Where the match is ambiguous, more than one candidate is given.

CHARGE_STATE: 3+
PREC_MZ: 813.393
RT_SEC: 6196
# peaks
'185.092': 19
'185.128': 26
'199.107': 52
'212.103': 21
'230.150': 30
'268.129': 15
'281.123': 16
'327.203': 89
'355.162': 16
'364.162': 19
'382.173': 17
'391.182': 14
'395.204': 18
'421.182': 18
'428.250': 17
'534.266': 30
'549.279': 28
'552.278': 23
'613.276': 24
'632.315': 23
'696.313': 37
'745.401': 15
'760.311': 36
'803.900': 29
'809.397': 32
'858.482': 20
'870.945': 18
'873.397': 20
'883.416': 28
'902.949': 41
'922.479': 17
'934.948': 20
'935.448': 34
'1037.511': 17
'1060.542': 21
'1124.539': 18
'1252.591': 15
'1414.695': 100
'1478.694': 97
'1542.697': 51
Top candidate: GGPSTGLPTKPEQSDLLM[Oxidation]AM[Oxidation]YGR
Reliability: probable, 90%
Modified residues: oxidation on M18 and oxidation on M20; Chemical formula: C103H168N28O36S2; Theoretical neutral mass: 2437.1617 Da; Bonds covered: 7 of 22; Source protein: Alpha oxoglutarate ferredoxin oxidoreductase, alpha subunit (CT0163, Q8KG07); Species: Chlorobaculum tepidum; Precursor neutral mass: 2437.157 Da; Order taken from the database: G1-P3, S4-L7, P8-K10, P11-L16, A19-M20, Y21-R23
Assigned peaks: 212.103 -> b(3); 281.123 -> b(4)-H2O; 327.203 -> internal PTK; 355.162 -> internal PEQ; 382.173 -> b(5)-H2O; 395.204 -> y(3); 549.279 -> y(5)-CH4SO; 552.278 -> b(7)-H2O; 613.276 -> y(5); 696.313 -> y(6)-CH4SO; 760.311 -> y(6); 809.397 -> y(7)-CH4SO; 873.397 -> y(7); 902.949 -> y(16)-CH4SO(2+); 922.479 -> y(8)-CH4SO; 934.948 -> y(16)(2+); 935.448 -> y(16)(2+) iso1; 1037.511 -> y(9)-CH4SO; 1124.539 -> y(10)-CH4SO; 1478.694 -> y(13)-CH4SO; 1542.697 -> y(13)

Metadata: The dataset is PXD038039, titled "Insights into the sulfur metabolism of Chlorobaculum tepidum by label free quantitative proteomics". The sample analysed here came from Chlorobaculum tepidum TLS. Conditions of this sample: material: whole cell lysate; time: 40 hours post incubation. The protease used was trypsin. The fragments were produced by HCD.